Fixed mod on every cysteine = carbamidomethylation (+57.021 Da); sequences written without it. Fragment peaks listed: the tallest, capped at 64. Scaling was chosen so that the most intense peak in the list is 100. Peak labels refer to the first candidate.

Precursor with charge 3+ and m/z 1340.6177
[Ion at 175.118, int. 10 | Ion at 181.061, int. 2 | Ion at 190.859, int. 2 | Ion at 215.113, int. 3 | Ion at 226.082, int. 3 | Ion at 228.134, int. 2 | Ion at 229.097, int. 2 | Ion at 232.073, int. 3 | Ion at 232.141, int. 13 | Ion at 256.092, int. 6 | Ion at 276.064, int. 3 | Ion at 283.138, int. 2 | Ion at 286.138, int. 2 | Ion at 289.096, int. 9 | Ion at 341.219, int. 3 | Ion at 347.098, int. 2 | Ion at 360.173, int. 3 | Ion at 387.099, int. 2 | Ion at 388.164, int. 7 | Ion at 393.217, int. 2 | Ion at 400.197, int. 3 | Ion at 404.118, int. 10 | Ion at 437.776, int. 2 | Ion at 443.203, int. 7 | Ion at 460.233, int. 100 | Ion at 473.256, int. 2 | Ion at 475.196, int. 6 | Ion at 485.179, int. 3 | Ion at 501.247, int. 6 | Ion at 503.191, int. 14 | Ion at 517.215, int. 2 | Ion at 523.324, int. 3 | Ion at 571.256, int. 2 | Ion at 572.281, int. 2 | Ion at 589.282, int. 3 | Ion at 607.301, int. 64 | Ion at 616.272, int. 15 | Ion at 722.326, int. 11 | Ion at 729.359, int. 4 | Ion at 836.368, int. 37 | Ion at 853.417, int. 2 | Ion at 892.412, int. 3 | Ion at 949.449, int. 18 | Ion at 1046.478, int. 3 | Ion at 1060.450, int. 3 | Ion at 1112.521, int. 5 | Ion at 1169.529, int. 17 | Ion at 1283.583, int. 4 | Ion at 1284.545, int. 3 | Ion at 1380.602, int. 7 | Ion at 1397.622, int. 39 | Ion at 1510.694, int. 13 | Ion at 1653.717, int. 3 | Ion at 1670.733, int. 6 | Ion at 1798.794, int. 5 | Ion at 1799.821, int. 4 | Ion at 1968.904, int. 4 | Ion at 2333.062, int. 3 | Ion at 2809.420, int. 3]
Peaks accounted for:
  175.118 y1 +R
  232.141 y2 +G
  460.233 y4 +PM
  607.301 y5 +F
  722.326 y6 +D
  836.368 y7 +N
  949.449 y8 +I
  1112.521 y9 +Y
  1169.529 y10 +G
  1283.583 y11 +N
  1397.622 y13 +GG
  1510.694 y14 +L
  1670.733 y15 +C
  1798.794 y16 +Q
  1968.904 y18 +GI
  276.064 b2 +DC
  347.098 b3 +A
  404.118 b4 +G
  503.191 b5 +V
  616.272 b6 +I
  729.359 b7 +L
  892.412 b8 +Y
  1653.717 b15
  215.113 y2-NH3
  443.203 y4-NH3
  1380.602 y13-NH3
  485.179 b5-H2O
  2333.062 b22-NH3
  475.196 a5
  228.134 int. QV
  232.073 int. CA
  286.138 int. LDG
  289.096 int. QC
  341.219 int. AGVI
  388.164 int. CAGV
Leading candidate: DCAGVILYTAECATQVALDGIQCLGGNGYINDFPMGR
How sure: 0.99
Molecular formula: C171H267N47O57S4
Theoretical neutral mass: 4018.8322 Da
Mass error: -0.2 ppm
Bonds covered: 23 of 36
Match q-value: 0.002
From protein: Isovaleryl-CoA dehydrogenase, mitochondrial (Ivd, A0A9J7G720)
Order not shown by the fragments: D1-C2, T9-Q15, V16-D19, G20-I21, P34-M35

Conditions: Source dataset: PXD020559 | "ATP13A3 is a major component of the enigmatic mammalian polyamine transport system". Derived from Cricetulus griseus. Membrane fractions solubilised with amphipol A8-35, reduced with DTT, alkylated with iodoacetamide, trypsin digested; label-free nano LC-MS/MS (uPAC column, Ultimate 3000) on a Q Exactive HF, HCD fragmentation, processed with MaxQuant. Sample conditions: strain: CHO cells; material: cells; extract: membrane fraction. Digestion enzyme: trypsin. Spectrometer: Q Exactive HF. Note that fragments of known charge are reported as if singly charged.